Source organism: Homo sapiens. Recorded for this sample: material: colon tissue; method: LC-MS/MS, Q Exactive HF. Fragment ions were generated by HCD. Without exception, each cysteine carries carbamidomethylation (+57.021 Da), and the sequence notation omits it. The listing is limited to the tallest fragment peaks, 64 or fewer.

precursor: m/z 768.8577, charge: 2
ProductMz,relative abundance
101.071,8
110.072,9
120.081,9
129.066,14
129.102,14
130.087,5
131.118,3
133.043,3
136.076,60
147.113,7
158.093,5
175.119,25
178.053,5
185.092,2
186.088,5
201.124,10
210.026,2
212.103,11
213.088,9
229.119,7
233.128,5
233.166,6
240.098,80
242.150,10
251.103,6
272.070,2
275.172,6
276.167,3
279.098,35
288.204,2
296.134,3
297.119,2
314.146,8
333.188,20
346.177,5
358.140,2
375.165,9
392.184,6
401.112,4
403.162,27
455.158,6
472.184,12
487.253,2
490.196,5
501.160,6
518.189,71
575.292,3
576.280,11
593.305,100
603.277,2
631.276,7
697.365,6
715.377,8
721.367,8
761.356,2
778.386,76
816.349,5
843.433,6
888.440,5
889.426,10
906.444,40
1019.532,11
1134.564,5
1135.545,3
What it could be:
1. (-17.03)-QQYDLQGQPYGTR	confident, 99%
Calculated mass: 1535.7005 Da
Mass error: +0.2 ppm
Backbone bonds with an ion: 10 of 12
Species: Homo sapiens
Neutral mass: 1535.701 Da
Order taken from the database: Q1-Q2, P9-Y10
Ion assignments: 101.071 (imm. Q), 136.076 (imm. Y), 158.093 (y1-17), 175.119 (y1), 186.088 (int(QG)), 201.124 (int(DL-28)), 212.103 (a2), 229.119 (int(DL)), 240.098 (b2), 242.150 (int(LQ)), 251.103 (int(YD-28)), 276.167 (y2), 279.098 (int(YD)), 314.146 (int(QGQ)), 333.188 (y3), 375.165 (a3), 392.184 (int(YDL)), 403.162 (b3), 490.196 (a4), 501.160 (b4-17), 518.189 (b4), 575.292 (y5-18), 576.280 (y5-17), 593.305 (y5), 603.277 (a5), 631.276 (b5), 721.367 (y6), 761.356 (y7-17), 778.386 (y7), 816.349 (b7), 888.440 (y8-18), 889.426 (y8-17), 906.444 (y8), 1019.532 (y9), 1134.564 (y10)